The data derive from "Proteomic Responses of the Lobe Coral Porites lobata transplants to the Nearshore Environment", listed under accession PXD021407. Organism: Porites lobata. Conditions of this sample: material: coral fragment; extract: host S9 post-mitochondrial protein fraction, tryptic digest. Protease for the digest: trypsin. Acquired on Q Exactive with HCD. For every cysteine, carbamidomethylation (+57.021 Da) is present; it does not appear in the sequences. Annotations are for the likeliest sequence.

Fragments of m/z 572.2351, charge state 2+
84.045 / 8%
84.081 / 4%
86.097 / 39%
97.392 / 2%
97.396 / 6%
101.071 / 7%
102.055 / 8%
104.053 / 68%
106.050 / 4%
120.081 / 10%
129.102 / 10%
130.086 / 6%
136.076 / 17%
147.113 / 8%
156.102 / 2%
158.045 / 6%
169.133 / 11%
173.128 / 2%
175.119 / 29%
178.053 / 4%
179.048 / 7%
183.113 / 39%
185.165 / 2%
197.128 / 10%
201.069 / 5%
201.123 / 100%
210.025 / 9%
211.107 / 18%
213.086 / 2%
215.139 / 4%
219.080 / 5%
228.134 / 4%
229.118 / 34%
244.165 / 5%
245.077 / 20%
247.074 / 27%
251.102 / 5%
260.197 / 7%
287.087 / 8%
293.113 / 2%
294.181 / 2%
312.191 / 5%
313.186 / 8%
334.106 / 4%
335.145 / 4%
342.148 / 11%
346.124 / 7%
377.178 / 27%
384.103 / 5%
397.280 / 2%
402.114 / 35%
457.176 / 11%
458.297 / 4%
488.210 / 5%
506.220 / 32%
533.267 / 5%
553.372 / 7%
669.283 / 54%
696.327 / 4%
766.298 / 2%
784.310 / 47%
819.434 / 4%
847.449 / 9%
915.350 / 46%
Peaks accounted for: 175.119: y_1 +R, 377.178: y_3 +SD, 506.220: y_4 +E, 669.283: y_5 +Y, 335.145: y_5 2+, 784.310: y_6 +D, 915.350: y_7 +M, 229.118: b_2 +EV, 488.210: y_4-H2O, 766.298: y_6-H2O, 211.107: b_2-H2O, 342.148: b_3-H2O, 457.176: b_4-H2O, 102.055: a_1, 201.123: a_2, 219.080: int MD-CO, 247.074: int MD, 293.113: int YE, 84.045: imm. E-H2O, 104.053: imm. M, 136.076: imm. Y
Putative IDs:
- EVMDYESDR (prob. 0.99)
Modified residues: none
Molecular formula: C46H70N12O20S
Calculated monoisotopic mass: 1142.4550 Da
Intensity explained: 61%
Bonds covered: 6 of 8
Source protein: Gelsolin-like domain-containing protein (PLOB_00018962, A0ABN8RCN5)
Location: 129-137
Observed mass: 1142.456 Da